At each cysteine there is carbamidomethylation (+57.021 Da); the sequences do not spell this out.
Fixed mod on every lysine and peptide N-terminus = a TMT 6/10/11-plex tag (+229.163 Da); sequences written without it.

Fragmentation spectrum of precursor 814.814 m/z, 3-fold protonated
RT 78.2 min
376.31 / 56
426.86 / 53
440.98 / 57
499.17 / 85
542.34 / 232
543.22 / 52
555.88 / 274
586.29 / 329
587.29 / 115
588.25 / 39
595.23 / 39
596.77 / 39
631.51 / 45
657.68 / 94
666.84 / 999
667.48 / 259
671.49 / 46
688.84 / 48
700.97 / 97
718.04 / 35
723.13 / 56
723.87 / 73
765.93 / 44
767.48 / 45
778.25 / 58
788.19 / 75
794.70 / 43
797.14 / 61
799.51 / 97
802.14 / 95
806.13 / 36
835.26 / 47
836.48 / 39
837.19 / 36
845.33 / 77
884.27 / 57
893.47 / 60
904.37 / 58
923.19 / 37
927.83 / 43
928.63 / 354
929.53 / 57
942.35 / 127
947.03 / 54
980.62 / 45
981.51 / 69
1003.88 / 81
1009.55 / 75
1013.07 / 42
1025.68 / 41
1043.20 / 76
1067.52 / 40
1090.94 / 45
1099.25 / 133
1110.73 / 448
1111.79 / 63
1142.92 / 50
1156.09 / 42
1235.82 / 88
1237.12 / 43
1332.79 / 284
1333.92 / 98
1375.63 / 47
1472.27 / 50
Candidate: QALPQLETPPNPSALLALLAR, fairly confident, 90%
Mods: only the fixed ones
Formula: C108[13C]4H189N28[15N]O31
Bonds covered: 7 of 20
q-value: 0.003
Precursor neutral mass: 2441.420 Da
Peaks accounted for: 542.34 b3 | 555.88 b8^2 | 666.84 y13^2 | 700.97 b11-H2O^2 | 767.48 b5 | 802.14 b13^2 | 1009.55 b7 | 1099.25 b19^2 | 1110.73 b8 | 1111.79 b8 M+1 | 1235.82 y12 | 1332.79 y13 | 1333.92 y13 M+1

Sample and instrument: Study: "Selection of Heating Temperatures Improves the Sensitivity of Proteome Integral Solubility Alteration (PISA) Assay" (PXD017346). The sample was taken from Homo sapiens. Sample conditions: material: cell line lysate. Proteolysis: trypsin. Instrument: Orbitrap Fusion; fragmentation: CID. Expect fragment mass errors of up to 0.5 m/z.